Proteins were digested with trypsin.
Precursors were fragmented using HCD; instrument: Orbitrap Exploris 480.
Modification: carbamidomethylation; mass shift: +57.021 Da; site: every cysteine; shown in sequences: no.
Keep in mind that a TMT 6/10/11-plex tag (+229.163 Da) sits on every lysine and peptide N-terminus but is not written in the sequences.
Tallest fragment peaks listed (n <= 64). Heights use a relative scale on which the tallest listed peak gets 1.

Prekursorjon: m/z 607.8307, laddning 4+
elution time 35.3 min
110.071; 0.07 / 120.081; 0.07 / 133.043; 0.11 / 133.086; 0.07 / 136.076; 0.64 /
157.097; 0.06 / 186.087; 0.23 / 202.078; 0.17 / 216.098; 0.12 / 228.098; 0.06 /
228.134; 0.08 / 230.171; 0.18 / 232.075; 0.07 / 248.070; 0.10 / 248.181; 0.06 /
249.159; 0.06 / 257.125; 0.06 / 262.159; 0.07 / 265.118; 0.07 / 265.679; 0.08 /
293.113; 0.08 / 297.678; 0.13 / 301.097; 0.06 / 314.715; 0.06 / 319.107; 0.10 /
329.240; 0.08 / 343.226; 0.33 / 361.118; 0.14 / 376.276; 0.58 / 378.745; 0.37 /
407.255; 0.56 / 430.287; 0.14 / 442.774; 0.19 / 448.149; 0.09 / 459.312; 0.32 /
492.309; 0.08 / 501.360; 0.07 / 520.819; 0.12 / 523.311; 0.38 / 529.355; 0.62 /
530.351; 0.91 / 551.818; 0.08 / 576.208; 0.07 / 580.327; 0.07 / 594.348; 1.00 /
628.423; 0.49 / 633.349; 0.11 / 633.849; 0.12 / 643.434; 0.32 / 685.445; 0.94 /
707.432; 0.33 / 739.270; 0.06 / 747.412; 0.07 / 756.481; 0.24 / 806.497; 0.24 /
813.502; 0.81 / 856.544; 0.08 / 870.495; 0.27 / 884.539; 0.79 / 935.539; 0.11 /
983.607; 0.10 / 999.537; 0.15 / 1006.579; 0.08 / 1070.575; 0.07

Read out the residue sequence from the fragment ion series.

The precursor has m/z 607.8307 and charge 4+, which gives a neutral mass of 2427.294 Da.

From a start of water plus a proton (19.018), the y ions read from the C-terminal end:
y1 376.276: +357.258 = K(+229.16)
y2 523.311: +147.035 = M(+15.99)
y3 594.348: +71.037 = A
y4 707.432: +113.084 = L/I
y5 870.495: +163.063 = Y
y6 999.537: +129.042 = E
y7 1070.575: +71.038 = A
Mass difference, last y ion to MH+: 1357.73 = a stretch of undetermined residues

From the N-terminus, the b series, with one proton (1.007) as its origin:
b1 329.240: +328.233 = V with the terminal +229.16
b2 430.287: +101.047 = T
b3 529.355: +99.068 = V
b4 628.423: +99.068 = V
b5 685.445: +57.022 = G
b6 756.481: +71.036 = A
b7 813.502: +57.021 = G
b8 884.539: +71.037 = A
b9 983.607: +99.068 = V

Given the precursor mass, the b ion at 983.607 and the y ion at 1070.575 break bonds that are 375.13 apart: a stretch of undetermined residues

These singly charged ions give only part of the sequence: VTVVGAGAV<375.13>AEYLAM(ox)K. Leu and Ile weigh the same, so both are written L.

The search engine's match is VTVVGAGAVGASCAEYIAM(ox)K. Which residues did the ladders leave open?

Gap 375.13 -> GASC(cam) (375.121)
Calculated mass 2427.291 Da; observed 2427.294 Da.

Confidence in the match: 99%
Fragment annotation: 133.04 -> imm. C(cam) | 136.08 -> imm. Y | 157.10 -> VG internal | 186.09 -> GAG internal | 216.10 -> GAS internal | 228.13 -> VGA internal | 230.17 -> cleaved tag | 232.08 -> CA internal | 248.07 -> SC internal | 257.13 -> GAGA internal | 262.16 -> y2 2+ | 265.12 -> EY-CO internal | 265.68 -> y3-CH4SO 2+ | 293.11 -> EY internal | 297.68 -> y3 2+ | 301.10 -> ASC-H2O internal | 319.11 -> ASC internal | 329.24 -> b1 | 361.12 -> CAE internal | 376.28 -> y1 | 430.29 -> b2 | 448.15 -> SCAE internal | 459.31 -> y2-CH4SO | 501.36 -> a3 | 523.31 -> y2 | 529.36 -> b3 | 530.35 -> y3-CH4SO | 594.35 -> y3 | 628.42 -> b4 | 643.43 -> y4-CH4SO | 685.45 -> b5 | 707.43 -> y4 | 756.48 -> b6 | 806.50 -> y5-CH4SO | 813.50 -> b7 | 856.54 -> a8 | 870.50 -> y5 | 884.54 -> b8 | 935.54 -> y6-CH4SO | 983.61 -> b9 | 999.54 -> y6 | 1006.58 -> y7-CH4SO | 1070.58 -> y7